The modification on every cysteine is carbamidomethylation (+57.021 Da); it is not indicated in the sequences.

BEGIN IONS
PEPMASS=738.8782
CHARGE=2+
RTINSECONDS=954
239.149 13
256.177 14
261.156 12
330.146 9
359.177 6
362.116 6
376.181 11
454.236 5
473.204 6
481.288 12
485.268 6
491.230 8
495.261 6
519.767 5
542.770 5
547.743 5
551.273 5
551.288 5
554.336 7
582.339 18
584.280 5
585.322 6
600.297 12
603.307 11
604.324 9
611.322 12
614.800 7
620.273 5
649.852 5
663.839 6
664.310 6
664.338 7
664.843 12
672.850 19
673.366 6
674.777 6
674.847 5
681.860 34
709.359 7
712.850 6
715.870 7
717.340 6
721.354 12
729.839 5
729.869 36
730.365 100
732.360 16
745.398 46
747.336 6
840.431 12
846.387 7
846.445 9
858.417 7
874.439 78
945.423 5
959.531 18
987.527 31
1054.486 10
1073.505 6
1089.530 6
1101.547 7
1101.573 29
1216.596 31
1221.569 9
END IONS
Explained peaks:
y2 +KN	261.156
y3 +D	376.181
y5 +LN	603.307
y6 +E	732.360
y10	1221.569
b2 +VR	256.177
b4 +PQ	481.288
b5 +T	582.339
b6 +Y	745.398
b7 +E	874.439
b8 +L	987.527
b9 +N	1101.573
b9++	551.288
b10 +D	1216.596
b11++ +K	672.850
y4-NH3	473.204
b2-NH3	239.149
b8-H2O++	485.268
b9-NH3++	542.770
b11-H2O++	663.839
b11-NH3++	664.338
a7	846.445
a8	959.531
precursor-H2O++	729.869
precursor-NH3++	730.365
Ranking:
1) VRPQTYELNDKN [0.99]
Modifications: none | Precursor error: +3.4 ppm | Intensity explained: 65% | Cleavages seen: 9 of 11 | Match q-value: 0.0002 | Precursor neutral mass: 1475.742 Da | Residues the ladder does not order: V1-R2, P3-Q4

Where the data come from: Derived from Adineta vaga. Conditions of this sample: material: whole animal soluble protein extract. The digestion used trypsin. The experiment used timsTOF Pro as its mass spectrometer.